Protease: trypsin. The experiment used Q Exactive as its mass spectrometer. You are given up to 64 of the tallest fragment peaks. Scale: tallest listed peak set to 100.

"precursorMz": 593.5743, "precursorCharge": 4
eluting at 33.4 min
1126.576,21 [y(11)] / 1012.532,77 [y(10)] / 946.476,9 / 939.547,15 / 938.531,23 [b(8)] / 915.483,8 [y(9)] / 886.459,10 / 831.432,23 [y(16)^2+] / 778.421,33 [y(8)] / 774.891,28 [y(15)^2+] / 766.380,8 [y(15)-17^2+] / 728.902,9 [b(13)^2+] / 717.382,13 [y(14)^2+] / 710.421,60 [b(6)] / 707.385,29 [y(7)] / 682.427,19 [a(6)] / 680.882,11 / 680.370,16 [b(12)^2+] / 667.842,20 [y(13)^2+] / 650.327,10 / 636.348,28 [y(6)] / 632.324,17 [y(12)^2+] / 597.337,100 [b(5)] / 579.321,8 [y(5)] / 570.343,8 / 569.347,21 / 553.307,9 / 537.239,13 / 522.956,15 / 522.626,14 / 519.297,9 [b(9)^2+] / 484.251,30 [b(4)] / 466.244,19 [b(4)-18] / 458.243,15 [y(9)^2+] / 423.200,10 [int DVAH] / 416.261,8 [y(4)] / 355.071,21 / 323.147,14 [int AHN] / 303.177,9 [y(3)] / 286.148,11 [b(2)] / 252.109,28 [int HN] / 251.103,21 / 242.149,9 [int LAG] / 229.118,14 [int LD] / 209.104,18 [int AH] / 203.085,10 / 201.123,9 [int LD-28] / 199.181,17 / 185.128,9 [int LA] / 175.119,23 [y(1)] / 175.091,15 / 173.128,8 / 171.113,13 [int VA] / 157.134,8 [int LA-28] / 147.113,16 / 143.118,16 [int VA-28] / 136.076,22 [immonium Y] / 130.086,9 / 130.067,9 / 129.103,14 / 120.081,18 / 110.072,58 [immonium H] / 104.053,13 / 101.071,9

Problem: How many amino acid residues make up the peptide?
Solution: Residue count: 22.

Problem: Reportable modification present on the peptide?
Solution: No, nothing to report.

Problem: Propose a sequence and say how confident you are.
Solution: REPTLILDVAHNPHAAGYLAGR
Conf.: very strong, 99%

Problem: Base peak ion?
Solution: Identity of m/z 597.337: b(5) - the first 5 residues (REPTL), charge 1+.

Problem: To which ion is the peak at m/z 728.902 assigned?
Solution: Identity of m/z 728.902: b(13)^2+ - the first 13 residues (REPTLILDVAHNP), charge 2+.

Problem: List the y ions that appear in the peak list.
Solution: y1, y3, y4, y5, y6, y7, y8, y9, y10, y11, y12, y13, y14, y15 and y16.